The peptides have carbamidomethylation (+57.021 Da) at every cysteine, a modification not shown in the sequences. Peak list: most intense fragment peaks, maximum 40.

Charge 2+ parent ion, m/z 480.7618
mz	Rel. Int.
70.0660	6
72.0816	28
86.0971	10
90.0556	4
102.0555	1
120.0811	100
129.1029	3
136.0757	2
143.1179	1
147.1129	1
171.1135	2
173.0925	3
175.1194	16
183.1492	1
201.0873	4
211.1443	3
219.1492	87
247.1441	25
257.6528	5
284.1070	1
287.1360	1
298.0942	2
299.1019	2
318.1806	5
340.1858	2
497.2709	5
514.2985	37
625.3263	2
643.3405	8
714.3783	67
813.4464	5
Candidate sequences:
- FVAEPLER, 0.99
Molecular formula: C44H69N11O13 | Monoisotopic mass: 959.5076 Da | Mass error: +1.5 ppm | Matched intensity: 96% | Backbone bonds with an ion: 5 of 7 | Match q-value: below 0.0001 | Protein match: DNA-directed RNA polymerase subunit alpha (rpoA, Q1D748) | Protein positions: 33-40 | Organism: Myxococcus xanthus
What each peak is:
70.0660  Imm-P
72.0816  Imm-V
86.0971  Imm-L/I
102.0555  Imm-E
120.0811  Imm-F
143.1179  internal VA-CO
171.1135  internal VA
173.0925  internal AE-CO
175.1194  y1
183.1492  internal PL-CO
201.0873  internal AE
211.1443  internal PL
219.1492  a2
247.1441  b2
257.6528  y4++
287.1360  y2-NH3
318.1806  b3
340.1858  internal EPL
497.2709  y4-NH3
514.2985  y4
625.3263  y5-H2O
643.3405  y5
714.3783  y6
813.4464  y7

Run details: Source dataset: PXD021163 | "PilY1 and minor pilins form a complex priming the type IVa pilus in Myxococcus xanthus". The sample comes from Myxococcus xanthus DK 1622. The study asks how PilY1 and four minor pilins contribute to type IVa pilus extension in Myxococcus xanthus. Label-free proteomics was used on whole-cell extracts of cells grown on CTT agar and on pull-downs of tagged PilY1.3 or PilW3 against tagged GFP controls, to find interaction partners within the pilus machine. Recorded for this sample: strain: DK1622 derivative. Digestion of the proteins employed trypsin. The measurements were made on Q Exactive.